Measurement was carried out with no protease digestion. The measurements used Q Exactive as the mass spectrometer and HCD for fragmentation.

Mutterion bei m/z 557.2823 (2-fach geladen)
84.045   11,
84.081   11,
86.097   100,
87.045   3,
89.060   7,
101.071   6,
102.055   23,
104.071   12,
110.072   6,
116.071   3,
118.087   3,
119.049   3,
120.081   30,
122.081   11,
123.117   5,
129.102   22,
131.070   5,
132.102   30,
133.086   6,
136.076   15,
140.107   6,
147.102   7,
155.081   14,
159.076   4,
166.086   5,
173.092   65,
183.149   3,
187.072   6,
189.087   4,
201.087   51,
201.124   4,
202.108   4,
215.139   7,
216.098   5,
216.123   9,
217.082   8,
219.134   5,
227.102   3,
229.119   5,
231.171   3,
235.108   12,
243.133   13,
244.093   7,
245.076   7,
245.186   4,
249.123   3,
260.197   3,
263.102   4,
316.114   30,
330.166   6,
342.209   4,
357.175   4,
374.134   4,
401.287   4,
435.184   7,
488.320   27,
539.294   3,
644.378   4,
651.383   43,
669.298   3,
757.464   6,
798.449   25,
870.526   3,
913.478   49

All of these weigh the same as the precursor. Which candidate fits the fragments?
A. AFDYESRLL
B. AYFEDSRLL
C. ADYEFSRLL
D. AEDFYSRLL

Choose D, AEDFYSRLL. Looking at matched b and y ions, we get 4 for A, 5 for B, 5 for C and 9 for D.

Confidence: 99%
Matched peaks: 84.045 E-H2O immonium, 86.097 L/I immonium, 102.055 E immonium, 120.081 F immonium, 132.102 y(1), 136.076 Y immonium, 173.092 a(2), 201.087 b(2), 217.082 ED-CO internal, 235.108 DF-CO internal, 245.076 ED internal, 245.186 y(2), 263.102 DF internal, 316.114 b(3), 401.287 y(3), 488.320 y(4), 651.383 y(5), 798.449 y(6), 913.478 y(7)